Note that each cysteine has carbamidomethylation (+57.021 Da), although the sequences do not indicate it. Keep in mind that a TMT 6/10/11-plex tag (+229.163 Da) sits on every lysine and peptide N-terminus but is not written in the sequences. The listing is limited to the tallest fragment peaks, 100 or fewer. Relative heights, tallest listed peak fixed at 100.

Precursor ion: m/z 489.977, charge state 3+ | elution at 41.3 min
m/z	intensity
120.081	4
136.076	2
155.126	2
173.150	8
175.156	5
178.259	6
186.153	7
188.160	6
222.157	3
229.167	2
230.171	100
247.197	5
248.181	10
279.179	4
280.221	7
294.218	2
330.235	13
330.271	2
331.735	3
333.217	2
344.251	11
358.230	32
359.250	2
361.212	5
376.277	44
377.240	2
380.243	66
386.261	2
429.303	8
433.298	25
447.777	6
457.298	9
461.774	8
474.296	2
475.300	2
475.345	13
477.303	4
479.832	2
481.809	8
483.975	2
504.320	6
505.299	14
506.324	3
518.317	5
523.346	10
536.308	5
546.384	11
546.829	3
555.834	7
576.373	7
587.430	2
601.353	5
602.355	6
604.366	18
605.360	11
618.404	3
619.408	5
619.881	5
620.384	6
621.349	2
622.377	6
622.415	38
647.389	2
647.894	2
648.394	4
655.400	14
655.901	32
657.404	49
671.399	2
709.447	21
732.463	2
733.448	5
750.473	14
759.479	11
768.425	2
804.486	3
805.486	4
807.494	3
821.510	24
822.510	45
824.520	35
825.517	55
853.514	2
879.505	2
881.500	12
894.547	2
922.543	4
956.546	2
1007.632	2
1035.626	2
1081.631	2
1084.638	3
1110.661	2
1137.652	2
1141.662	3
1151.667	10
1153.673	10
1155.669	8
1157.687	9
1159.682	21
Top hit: KGDYLGK (almost certain)
Share of listed intensity explained: 31%
Bonds covered: 5 of 6
Protein match: CTP synthase 1 (CTPS1, P50547)
Protein's organism: Cricetulus griseus
Residues whose order the peaks leave open: G2-D3
Peak assignments: [(230.17, "cleaved tag"), (380.24, "b3(2+)"), (376.28, "y1"), (433.30, "y2"), (709.45, "y4"), (881.50, "y6"), (759.48, "b3"), (546.38, "y3"), (461.77, "b4(2+)"), (518.32, "b5(2+)"), (922.54, "b4"), (546.83, "b6(2+)"), (587.43, "b1"), (1035.63, "b5"), (136.08, "Y immonium"), (359.25, "y1-17"), (894.55, "a4"), (294.22, "b1(2+)"), (1007.63, "a5"), (483.98, "precursor-18(3+)")]

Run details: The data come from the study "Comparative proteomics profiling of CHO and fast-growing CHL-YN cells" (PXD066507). Sample: Cricetulus griseus. Sample conditions: tmt channels: CHO-K1-IgG cells, CHL-YN-IgG cells, lung tissue (triplicates); fraction: 12. The sample was digested using trypsin. The fragmentation method was HCD, and the measurements were made on Orbitrap Fusion Lumos.